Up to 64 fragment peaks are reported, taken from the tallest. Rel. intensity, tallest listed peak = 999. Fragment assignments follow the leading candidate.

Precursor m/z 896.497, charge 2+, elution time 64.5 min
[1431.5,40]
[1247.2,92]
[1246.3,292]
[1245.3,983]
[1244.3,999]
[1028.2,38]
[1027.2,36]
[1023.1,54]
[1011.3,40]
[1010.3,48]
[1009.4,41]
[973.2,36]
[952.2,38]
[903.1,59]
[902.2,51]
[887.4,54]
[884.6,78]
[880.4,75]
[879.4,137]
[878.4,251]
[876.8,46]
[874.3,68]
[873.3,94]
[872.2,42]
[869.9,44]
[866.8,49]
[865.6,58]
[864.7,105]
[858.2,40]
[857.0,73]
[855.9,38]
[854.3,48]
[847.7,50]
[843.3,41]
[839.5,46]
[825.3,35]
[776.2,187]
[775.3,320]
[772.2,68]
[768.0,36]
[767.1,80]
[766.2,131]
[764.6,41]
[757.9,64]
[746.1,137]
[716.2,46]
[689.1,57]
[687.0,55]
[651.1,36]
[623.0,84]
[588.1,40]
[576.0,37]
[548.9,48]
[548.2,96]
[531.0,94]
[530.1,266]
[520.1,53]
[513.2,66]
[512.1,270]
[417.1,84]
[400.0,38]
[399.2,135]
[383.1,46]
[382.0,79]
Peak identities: 576.0 y6 | 689.1 y7 | 746.1 y8 | 902.2 y10 | 973.2 y11 | 1244.3 y14 | 623.0 y14^2+ | 772.2 y17^2+ | 548.2 b5 | 530.1 b5-H2O | 872.2 b9-H2O | 1028.2 b11-H2O | 520.1 a5 | 887.4 p-H2O^2+ | 531.0 b5-H2O 13C | 1245.3 y14 13C
Possible identities:
1) FTLSVPSSAGVGLTATGVK 99%
PTMs: none; Formula: C80H134N20O26; Monoisotopic mass: 1790.9778 Da; Share of listed intensity explained: 44%; Backbone bonds with an ion: 7 of 18; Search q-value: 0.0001; Measured neutral mass: 1790.979 Da; Order taken from the database: F1-T2, L3-V5, P6-S8, G10-V11, T14-K19

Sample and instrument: The protease here was trypsin. Fragment ions were generated by CID. Fragment m/z values are accurate only to about 0.5.